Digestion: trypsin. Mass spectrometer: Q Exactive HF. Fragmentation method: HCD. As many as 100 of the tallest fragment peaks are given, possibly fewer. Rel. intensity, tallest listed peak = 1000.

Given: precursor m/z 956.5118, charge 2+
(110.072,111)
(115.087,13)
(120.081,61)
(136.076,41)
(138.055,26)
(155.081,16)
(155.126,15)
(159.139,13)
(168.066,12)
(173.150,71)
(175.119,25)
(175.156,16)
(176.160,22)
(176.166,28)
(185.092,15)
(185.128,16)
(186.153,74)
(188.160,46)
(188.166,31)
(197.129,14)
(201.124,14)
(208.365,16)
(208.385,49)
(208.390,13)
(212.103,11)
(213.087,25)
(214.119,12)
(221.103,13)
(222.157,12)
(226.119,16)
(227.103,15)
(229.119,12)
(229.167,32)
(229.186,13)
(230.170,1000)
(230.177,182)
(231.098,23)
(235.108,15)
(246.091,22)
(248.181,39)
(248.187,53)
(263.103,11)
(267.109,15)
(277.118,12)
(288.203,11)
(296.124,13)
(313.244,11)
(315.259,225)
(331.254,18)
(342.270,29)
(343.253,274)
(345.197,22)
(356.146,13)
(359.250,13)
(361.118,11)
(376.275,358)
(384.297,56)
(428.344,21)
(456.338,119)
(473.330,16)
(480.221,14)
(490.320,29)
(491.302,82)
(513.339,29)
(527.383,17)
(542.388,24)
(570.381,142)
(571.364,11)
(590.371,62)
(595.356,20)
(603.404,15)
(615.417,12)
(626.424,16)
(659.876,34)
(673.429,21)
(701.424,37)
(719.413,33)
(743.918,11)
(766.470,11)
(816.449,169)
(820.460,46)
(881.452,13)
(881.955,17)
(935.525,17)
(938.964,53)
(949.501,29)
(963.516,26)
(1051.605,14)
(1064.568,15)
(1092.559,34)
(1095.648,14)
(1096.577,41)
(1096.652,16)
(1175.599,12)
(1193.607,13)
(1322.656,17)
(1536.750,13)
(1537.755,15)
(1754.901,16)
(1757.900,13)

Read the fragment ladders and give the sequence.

Neutral mass 1911.009 Da (precursor m/z 956.5118, 2+).

y series, C-terminal end first, starting from the mass of water plus a proton (19.018):
y1 376.275: +357.257 = K(+229.16)
y2 491.302: +115.027 = D
y3 590.371: +99.069 = V
y4 719.413: +129.042 = E
y5 820.460: +101.047 = T
y6 949.501: +129.041 = E
y7 1096.577: +147.076 = F
Interval from the last y ion to the full peptide (MH+): 815.44 = residues not identified by this step

b ladder (N-terminus first), start = proton (1.007):
b1 343.253: +342.246 = L/I with the terminal +229.16
b2 456.338: +113.085 = L/I
b3 570.381: +114.043 = N
b4 701.424: +131.043 = M
b5 816.449: +115.025 = D
b6 963.516: +147.067 = F
b7 1092.559: +129.043 = E
b8 1193.607: +101.048 = T
b9 1322.656: +129.049 = E
b11 1536.750: +214.094 = a gap (could be D + V, in either order)
From the last b ion up to MH+ less water: 357.26 = K(+229.16)

The peptide [+229.1629]-ILNMDFETEVDK[+229.1629] is the match, with a theoretical mass of 1911.007 Da. The ladders do not distinguish L from I.

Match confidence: confident
Peak assignments: 120.081 immonium F, 230.170 cleaved tag, 315.259 a1, 343.253 b1, 359.250 y1-NH3, 361.118 internal NMD, 376.275 y1, 428.344 a2, 456.338 b2, 491.302 y2, 542.388 a3, 570.381 b3, 590.371 y3, 673.429 a4, 701.424 b4, 719.413 y4, 816.449 b5, 820.460 y5, 935.525 a6, 949.501 y6, 963.516 b6, 1064.568 a7, 1092.559 b7, 1096.577 y7, 1175.599 b8-H2O, 1193.607 b8, 1322.656 b9, 1536.750 b11, 1537.755 b11 iso1